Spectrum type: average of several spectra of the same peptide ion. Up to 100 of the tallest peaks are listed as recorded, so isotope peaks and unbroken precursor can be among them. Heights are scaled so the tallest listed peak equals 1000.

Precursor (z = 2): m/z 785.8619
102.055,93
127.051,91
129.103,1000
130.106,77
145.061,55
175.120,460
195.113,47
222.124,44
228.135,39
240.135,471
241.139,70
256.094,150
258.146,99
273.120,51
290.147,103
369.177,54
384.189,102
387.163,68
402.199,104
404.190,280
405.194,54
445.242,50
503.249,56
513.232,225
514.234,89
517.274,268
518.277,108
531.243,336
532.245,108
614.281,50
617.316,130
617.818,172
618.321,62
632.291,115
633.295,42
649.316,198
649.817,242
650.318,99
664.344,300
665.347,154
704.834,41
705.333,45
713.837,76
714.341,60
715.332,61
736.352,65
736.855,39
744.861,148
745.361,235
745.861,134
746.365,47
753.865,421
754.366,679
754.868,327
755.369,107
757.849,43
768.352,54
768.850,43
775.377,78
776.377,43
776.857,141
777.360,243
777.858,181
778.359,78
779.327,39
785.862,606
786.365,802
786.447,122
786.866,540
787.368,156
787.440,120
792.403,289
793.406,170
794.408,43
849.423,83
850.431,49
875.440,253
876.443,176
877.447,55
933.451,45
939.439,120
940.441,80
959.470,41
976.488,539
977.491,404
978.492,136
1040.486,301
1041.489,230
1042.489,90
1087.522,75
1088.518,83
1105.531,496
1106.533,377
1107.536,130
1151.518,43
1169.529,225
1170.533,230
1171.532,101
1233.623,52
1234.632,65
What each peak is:
y1 +R	175.120
y2 +D	290.147
y3 +N	404.190
y4 +L	517.274
y5 +F	664.344
y6 +Q	792.403
y7 +M[Oxidation]	939.439
y8 +T	1040.486
y9 +E	1169.529
y10++ +K	649.316
y11++ +E	713.837
b2 +GS	145.061
b4 +EK	402.199
b5 +E	531.243
b6 +T	632.291
b7 +M[Oxidation]	779.327
y2-NH3	273.120
y3-NH3	387.163
y6-NH3	775.377
y7-CH4SO	875.440
y8-CH4SO	976.488
y9-CH4SO	1105.531
y9-H2O	1151.518
y10-CH4SO	1233.623
y10-CH4SO++	617.316
y11-H2O++	704.834
b2-H2O	127.051
b3-H2O	256.094
b4-H2O	384.189
b5-H2O	513.232
b6-H2O	614.281
b7-CH4SO	715.332
a5	503.249
parent-CH4SO++	753.865
parent-H2O++	776.857
parent++	785.862
internal LN	228.135
internal EK-H2O	240.135
internal EK	258.146
imm(E)	102.055
internal EK-H2O iso1	241.139
y3 iso1	405.194
b5-H2O iso1	514.234
y4 iso1	518.277
b5 iso1	532.245
y10-CH4SO++ iso1	617.818
y10-CH4SO++ iso2	618.321
b6 iso1	633.295
y10++ iso1	649.817
y10++ iso2	650.318
y5 iso1	665.347
y11-H2O++ iso1	705.333
y11++ iso1	714.341
parent-CH4SO++ iso1	754.366
parent-CH4SO++ iso2	754.868
parent-CH4SO++ iso3	755.369
y6-NH3 iso1	776.377
parent-H2O++ iso1	777.360
parent-H2O++ iso2	777.858
parent-H2O++ iso3	778.359
parent++ iso1	786.365
parent++ iso2	786.866
parent++ iso3	787.368
y6 iso1	793.406
y6 iso2	794.408
y7-CH4SO iso1	876.443
y7-CH4SO iso2	877.447
y7 iso1	940.441
y8-CH4SO iso1	977.491
y8-CH4SO iso2	978.492
y8 iso1	1041.489
y8 iso2	1042.489
y9-CH4SO iso1	1106.533
y9-CH4SO iso2	1107.536
y9 iso1	1170.533
y9 iso2	1171.532
y10-CH4SO iso1	1234.632
Suggested sequence: GSEKETM[Oxidation]QFLNDR (firm)
Calculated monoisotopic mass: 1569.7093 Da; Matched intensity: 84%

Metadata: Species sampled: Homo sapiens. Fragmentation type: HCD.